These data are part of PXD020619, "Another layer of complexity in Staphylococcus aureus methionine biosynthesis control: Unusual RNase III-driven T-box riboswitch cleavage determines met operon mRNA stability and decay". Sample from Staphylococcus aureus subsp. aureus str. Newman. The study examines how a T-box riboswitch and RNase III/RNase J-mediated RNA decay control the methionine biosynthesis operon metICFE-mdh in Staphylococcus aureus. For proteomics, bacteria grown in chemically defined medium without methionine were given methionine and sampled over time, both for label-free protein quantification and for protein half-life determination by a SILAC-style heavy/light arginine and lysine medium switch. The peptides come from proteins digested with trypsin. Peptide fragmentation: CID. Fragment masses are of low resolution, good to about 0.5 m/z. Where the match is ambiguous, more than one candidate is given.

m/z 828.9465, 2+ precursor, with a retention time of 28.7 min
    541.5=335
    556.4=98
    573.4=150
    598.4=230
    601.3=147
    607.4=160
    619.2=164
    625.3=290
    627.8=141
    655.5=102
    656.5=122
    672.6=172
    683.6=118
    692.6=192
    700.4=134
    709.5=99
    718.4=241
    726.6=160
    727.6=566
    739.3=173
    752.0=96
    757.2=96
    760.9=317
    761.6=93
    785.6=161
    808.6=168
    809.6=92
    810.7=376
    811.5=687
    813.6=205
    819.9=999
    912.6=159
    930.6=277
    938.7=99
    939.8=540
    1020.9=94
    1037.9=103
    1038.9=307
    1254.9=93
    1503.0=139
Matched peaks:
541.5 y4
656.5 y5
727.6 y6
939.8 y8
1038.9 y9
1254.9 y11
692.6 y12^2+
757.2 y13^2+
785.6 y14^2+
718.4 b7
930.6 b9
1503.0 b14
752.0 b14^2+
709.5 y6-18
808.6 y7-18
601.3 b6-18
700.4 b7-18
912.6 b9-18
619.2 b6 or y11-18^2+
819.9 parent-18^2+
Possible identities: {"SGEESEVLVADK[Label:13C(6)15N(2)]NK[Label:13C(6)15N(2)]K[Label:13C(6)15N(2)]": "almost certain"}
PTMs: a heavy SILAC label on K12, a heavy SILAC label on K14 and a heavy SILAC label on K15; Formula: C50[13C]18H117N13[15N]6O27; Calculated monoisotopic mass: 1655.8792 Da; Error: -0.5 ppm; Intensity explained: 57%; Cleavages seen: 10 of 14; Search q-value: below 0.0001; Source protein: Uncharacterized protein (NWMN_0364, A0A0H3K685); Position in protein: 92-106; Protein's organism: Staphylococcus aureus; Measured neutral mass: 1655.878 Da